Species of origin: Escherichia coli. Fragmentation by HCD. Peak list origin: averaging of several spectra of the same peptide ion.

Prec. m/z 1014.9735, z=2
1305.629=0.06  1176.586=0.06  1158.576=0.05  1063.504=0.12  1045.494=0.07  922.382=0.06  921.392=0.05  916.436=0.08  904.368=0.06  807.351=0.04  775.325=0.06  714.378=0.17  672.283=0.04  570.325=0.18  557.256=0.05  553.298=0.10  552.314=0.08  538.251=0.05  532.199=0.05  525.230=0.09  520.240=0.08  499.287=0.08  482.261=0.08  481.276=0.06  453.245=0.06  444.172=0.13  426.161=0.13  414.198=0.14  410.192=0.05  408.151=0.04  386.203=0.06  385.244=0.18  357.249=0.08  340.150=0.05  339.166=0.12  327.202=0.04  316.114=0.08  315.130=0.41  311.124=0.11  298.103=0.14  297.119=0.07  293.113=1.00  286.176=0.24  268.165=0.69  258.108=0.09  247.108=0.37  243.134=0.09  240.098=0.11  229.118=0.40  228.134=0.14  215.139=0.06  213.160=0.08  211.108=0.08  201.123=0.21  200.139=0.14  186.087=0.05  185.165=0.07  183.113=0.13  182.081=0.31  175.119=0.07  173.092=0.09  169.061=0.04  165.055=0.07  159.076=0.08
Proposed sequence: ATIVNAGSSDFLEGEQVEY
Certainty: 99%
Mods: none; Elemental formula: C88H133N21O34; Theoretical neutral mass: 2027.9324 Da; Protein match: DNA-directed RNA polymerase subunit beta' (rpoC, P0A8T7); Protein positions: 1264-1282
Peak identities: 173.09 b2, 182.08 y1, 185.17 int(IV-CO), 186.09 int(NA), 200.14 int(QV-CO), 201.12 int(VE-CO), 211.11 int(VE-H2O), 213.16 int(IV), 215.14 int(TI), 228.13 int(QV), 229.12 int(VE), 240.10 int(EQ-H2O), 243.13 int(LE), 258.11 int(EQ), 268.17 b3-H2O, 286.18 b3, 293.11 y2-H2O, 297.12 int(GEQ-H2O), 298.10 int(EGE-H2O), 311.12 y2, 315.13 int(GEQ), 316.11 int(EGE), 327.20 int(IVN), 357.25 a4, 385.24 b4, 410.19 y3, 414.20 int(GEQV), 444.17 int(EGEQ), 481.28 b5-H2O, 482.26 b5-NH3, 499.29 b5, 520.24 y4-H2O, 538.25 y4, 552.31 b6-H2O, 553.30 b6-NH3, 570.33 b6, 714.38 b8, 916.44 b10, 1045.49 b11-H2O, 1063.50 b11, 1158.58 b12-H2O, 1176.59 b12, 1305.63 b13